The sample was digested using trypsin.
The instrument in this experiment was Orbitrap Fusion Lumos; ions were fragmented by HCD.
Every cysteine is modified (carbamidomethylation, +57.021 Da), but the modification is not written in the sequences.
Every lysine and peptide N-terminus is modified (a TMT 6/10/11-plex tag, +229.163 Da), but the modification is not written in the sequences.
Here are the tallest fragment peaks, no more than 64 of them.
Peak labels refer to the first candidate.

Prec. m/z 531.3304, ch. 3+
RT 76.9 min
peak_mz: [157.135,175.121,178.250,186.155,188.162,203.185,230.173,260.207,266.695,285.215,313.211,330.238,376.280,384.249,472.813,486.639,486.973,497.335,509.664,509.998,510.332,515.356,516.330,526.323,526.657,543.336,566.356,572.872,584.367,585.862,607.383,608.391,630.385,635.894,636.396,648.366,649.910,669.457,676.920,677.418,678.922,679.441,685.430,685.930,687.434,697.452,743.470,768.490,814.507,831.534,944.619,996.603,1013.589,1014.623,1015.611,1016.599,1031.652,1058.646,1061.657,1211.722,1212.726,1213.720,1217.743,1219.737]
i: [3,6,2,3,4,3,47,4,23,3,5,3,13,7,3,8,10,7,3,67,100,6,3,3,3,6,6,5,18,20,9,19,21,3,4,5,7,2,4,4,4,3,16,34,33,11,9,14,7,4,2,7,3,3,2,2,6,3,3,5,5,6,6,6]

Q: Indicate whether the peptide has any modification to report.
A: Yes, list oxidation on M1.

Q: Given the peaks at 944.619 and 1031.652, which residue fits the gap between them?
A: The spacing comes out at 87.033. That corresponds to serine (S), residue mass 87.032.

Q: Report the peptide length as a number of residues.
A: Its length is 10 residues.

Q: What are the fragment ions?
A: 510.33: precursor-64(3+) 13C, 510.00: precursor-64(3+), 230.17: cleaved tag, 266.70: y(2)(2+), 630.39: y(3)-17, 608.39: y(9)(2+), 584.37: b(4)-64, 768.49: b(6)-64, 376.28: y(1), 697.45: b(5)-64, 743.47: y(4)-17, 814.51: y(5)-17, 384.25: b(2)-64, 497.34: b(3)-64, 996.60: b(8)-64, 515.36: y(2)-17, 1031.65: y(7), 648.37: b(4), 572.87: y(8)(2+), 831.53: y(5), 516.33: y(7)(2+), 472.81: y(6)(2+), 1014.62: y(7)-17, 944.62: y(6)

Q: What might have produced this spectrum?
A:
  M[Oxidation]ALSLAIDRK, probability 99%

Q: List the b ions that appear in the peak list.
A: b4.